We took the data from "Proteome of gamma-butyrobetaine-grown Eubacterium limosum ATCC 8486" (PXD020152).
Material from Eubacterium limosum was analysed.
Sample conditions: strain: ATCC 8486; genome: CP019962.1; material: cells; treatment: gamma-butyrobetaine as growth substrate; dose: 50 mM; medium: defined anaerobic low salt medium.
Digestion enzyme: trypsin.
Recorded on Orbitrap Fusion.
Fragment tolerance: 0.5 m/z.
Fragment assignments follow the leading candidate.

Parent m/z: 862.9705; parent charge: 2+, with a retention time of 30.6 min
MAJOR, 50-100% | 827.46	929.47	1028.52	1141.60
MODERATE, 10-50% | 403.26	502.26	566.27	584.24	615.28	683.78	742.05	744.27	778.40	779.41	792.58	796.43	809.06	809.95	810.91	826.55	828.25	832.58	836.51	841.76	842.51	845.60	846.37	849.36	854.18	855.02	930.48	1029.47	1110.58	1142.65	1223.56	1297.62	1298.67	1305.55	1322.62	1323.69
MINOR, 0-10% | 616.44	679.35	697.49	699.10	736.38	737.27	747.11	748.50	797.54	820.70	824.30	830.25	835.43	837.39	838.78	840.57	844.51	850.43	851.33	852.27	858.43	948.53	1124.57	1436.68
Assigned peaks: 403.26: y3; 502.26: y4; 615.28: y5; 744.27: y6; 858.43: y7; 929.47: y8; 1028.52: y9; 1141.60: y10; 1297.62: y12; 742.05: y14²⁺; 584.24: b6; 697.49: b7; 796.43: b8; 1110.58: b11; 1223.56: b12; 1322.62: b13; 1436.68: b14; 1124.57: y10-NH3; 566.27: b6-H2O; 679.35: b7-H2O; 778.40: b8-H2O; 849.36: b9-H2O; 854.18: p-H2O²⁺; 797.54: b8 M+1; 930.48: y8 M+1; 1029.47: y9 M+1; 1142.65: y10 M+1; 1298.67: y12 M+1; 1323.69: b13 M+1
Interpretation: LEGQGVLVANELVNNR (99%)
Modified residues: none | Molecular formula: C73H125N23O25 | Precursor mass error: +2.8 ppm | Bond coverage: 11 of 15 | Observed mass: 1723.926 Da